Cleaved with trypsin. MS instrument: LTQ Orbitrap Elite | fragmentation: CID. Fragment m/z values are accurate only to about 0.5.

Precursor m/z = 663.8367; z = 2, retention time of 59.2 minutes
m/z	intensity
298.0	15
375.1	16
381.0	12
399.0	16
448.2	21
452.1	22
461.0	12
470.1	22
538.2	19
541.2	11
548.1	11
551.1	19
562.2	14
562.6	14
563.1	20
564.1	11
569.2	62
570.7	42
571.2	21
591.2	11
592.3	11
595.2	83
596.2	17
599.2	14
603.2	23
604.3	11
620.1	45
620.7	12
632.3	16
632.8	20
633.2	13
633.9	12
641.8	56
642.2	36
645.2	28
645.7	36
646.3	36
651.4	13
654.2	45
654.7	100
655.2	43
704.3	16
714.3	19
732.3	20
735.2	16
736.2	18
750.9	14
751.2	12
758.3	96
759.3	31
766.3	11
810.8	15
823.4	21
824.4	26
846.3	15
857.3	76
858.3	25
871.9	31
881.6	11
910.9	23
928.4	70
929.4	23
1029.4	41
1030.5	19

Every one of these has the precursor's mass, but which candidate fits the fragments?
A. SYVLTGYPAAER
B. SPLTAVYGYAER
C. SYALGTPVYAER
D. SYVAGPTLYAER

Option B: SPLTAVYGYAER. In terms of matched b and y ions, the counts are 4 for A, 13 for B, 3 for C and 4 for D.

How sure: almost certain
Fragment ions: {"375.1": "y3+ +AER", "538.2": "y4+ +Y", "595.2": "y5+ +G", "758.3": "y6+ +Y", "857.3": "y7+ +V", "928.4": "y8+ +A", "1029.4": "y9+ +T", "620.1": "y11++ +PL", "298.0": "b3+ +SPL", "399.0": "b4+ +T", "470.1": "b5+ +A", "569.2": "b6+ +V", "732.3": "b7+ +Y", "452.1": "b5-H2O+", "714.3": "b7-H2O+", "654.7": "prec-H2O++", "596.2": "y5+ M+1", "759.3": "y6+ M+1", "858.3": "y7+ M+1", "929.4": "y8+ M+1", "1030.5": "y9+ M+1"}